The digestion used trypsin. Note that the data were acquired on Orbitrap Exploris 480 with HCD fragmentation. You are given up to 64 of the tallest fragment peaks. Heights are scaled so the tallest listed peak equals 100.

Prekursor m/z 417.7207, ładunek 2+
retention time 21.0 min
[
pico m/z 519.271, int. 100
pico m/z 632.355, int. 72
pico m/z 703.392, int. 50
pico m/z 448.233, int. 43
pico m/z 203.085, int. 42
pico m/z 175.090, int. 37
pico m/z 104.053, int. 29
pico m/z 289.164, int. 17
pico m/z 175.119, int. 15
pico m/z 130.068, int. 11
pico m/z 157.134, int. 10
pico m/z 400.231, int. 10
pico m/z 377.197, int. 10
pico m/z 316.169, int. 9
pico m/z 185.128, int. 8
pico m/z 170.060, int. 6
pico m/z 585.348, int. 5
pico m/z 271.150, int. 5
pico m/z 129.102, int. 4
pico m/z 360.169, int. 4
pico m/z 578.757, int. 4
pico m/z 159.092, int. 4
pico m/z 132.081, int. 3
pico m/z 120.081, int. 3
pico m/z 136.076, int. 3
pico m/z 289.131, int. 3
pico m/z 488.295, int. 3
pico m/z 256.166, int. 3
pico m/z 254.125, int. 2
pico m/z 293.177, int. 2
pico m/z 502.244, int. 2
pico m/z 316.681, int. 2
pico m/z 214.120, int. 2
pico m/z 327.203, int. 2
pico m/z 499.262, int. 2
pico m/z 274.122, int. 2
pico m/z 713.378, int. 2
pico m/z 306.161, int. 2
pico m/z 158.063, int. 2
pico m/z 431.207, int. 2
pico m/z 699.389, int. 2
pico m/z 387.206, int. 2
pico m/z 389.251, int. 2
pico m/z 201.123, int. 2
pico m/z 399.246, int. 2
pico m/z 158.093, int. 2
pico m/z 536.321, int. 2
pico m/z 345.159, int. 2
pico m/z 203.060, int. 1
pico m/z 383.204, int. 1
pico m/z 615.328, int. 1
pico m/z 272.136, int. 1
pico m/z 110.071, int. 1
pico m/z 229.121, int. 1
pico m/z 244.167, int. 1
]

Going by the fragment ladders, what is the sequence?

Precursor m/z = 417.7207, charge = 2+, neutral mass = 833.427 Da.

y series read C-terminus first; origin at water plus a proton (19.018):
y1 175.119: +156.101 = R
y2 306.161: +131.042 = M
y3 377.197: +71.036 = A
y4 448.233: +71.036 = A
y5 519.271: +71.038 = A
y6 632.355: +113.084 = L/I
y7 703.392: +71.037 = A
Remaining mass between the last y ion and MH+: 131.04 = M

We read the b series from the N-terminus, starting from a proton (1.007):
b2 203.085: +202.078 = a gap (could be A + M, or C + V, or D + S, or T + T, in either order)
b3 316.169: +113.084 = L/I
b4 387.206: +71.037 = A

The spectrum is assigned to MAIAAAMR, calculated mass 833.425 Da. Caveat: nothing in these steps tells L from I.

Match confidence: 99%
Peak labels: 104.053 is imm. M; 157.134 is int(AI-CO); 158.093 is y1-NH3; 175.090 is a2; 175.119 is y1; 185.128 is int(AI); 203.085 is b2; 214.120 is int(AAA); 256.166 is int(AIA); 274.122 is int(AAM); 289.131 is y2-NH3; 306.161 is y2; 316.169 is b3; 316.681 is y6²⁺; 327.203 is int(AIAA); 345.159 is int(AAAM); 360.169 is y3-NH3; 377.197 is y3; 387.206 is b4; 431.207 is y4-NH3; 448.233 is y4; 502.244 is y5-NH3; 519.271 is y5; 615.328 is y6-NH3; 632.355 is y6; 703.392 is y7